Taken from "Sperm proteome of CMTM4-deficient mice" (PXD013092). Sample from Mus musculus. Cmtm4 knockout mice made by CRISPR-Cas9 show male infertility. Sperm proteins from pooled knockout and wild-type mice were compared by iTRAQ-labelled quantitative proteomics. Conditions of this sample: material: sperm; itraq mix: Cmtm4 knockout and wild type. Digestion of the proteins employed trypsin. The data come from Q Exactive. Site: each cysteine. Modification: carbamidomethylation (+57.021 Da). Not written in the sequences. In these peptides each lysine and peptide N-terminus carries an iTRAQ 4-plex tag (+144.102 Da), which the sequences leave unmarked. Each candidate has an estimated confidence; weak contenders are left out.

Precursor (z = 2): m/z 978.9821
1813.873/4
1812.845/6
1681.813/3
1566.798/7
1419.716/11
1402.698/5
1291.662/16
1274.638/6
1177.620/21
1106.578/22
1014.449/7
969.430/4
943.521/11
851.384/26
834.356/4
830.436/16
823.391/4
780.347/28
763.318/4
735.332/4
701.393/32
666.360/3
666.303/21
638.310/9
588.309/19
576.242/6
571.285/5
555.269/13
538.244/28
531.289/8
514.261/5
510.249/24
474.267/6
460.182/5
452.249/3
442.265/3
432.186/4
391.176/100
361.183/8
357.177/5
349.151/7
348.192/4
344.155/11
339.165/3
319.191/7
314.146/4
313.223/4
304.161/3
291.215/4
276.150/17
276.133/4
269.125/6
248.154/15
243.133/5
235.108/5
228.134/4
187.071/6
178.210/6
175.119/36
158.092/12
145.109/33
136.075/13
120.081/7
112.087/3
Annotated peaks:
b2: 391.176
y1: 175.119
whole tag: 145.109
y7: 701.393
b5: 780.347
b3: 538.244
b6: 851.384
a3: 510.249
y10: 1106.578
y11: 1177.620
b4: 666.303
y6: 588.309
b1: 276.150
y12: 1291.662
y8: 830.436
a1: 248.154
immonium Y: 136.075
y1-NH3: 158.092
y3-NH3: 344.155
y13: 1419.716
y9: 943.521
a4: 638.310
y3: 361.183
y5: 531.289
b7: 1014.449
immonium F: 120.081
y14: 1566.798
internal NAY: 349.151
internal GE: 187.071
y12-NH3: 1274.638
y4: 474.267
y5-NH3: 514.261
internal AY: 235.108
internal IE: 243.133
y13-NH3: 1402.698
y6-NH3: 571.285
internal ELGG: 357.177
b6-NH3: 834.356
internal LGG: 228.134
internal QNA: 314.146
internal FQ: 276.133
a6: 823.391
b5-NH3: 763.318
internal AYI: 348.192
y15: 1681.813
immonium R-NH3: 112.087
y2: 304.161
Leading candidate: MDFQNAYIELGGLGER
Conf.: very high
Alternative assignments: none
Formula: C83[13C]3H133N22[15N]O27S; Calculated monoisotopic mass: 1955.9533 Da; Precursor mass error: -1.9 ppm; Intensity explained: 88%; Bonds covered: 15 of 15; Protein's organism: Mus musculus; Precursor neutral mass: 1955.950 Da; Order taken from the database: none